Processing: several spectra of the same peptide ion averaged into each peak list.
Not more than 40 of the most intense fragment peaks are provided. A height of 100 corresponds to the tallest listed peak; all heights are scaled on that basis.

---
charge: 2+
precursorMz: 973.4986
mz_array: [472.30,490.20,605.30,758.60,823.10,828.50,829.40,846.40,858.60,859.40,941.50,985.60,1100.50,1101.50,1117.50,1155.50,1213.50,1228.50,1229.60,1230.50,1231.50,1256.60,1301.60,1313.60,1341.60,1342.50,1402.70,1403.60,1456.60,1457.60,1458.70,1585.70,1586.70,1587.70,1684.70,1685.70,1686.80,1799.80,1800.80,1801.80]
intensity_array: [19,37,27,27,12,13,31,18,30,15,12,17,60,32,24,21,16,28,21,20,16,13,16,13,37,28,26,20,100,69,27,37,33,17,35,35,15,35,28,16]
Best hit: MVAELTALRDQIDEVDK
Match confidence: 0.99
Share of listed intensity explained: 83% | Organism: Escherichia coli
Assignments:
1456.60,b(13)
1457.60,b(13) iso1
1100.50,b(10)
490.20,y(4)
1341.60,b(12)
1585.70,b(14)
1685.70,b(15) iso1
1684.70,b(15)
1799.80,b(16)
1586.70,b(14) iso1
1101.50,b(10) iso1
829.40,b(8)
858.60,y(15)^2
1800.80,b(16) iso1
1342.50,b(12) iso1
1228.50,b(11)
758.60,y(13)^2
605.30,y(5)
1402.70,y(12)
1117.50,y(9)
1229.60,b(11) iso1
1403.60,y(12) iso1
472.30,y(8)-H2O^2 or y(4)-H2O
846.40,y(7)
985.60,b(9)
1301.60,y(11)
1213.50,y(10)-NH3
1313.60,a(12)
823.10,y(14)^2

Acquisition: The specimen is from Escherichia coli. Fragmentation type: CID. Fragments were measured at unit resolution, so match them within 0.5 m/z.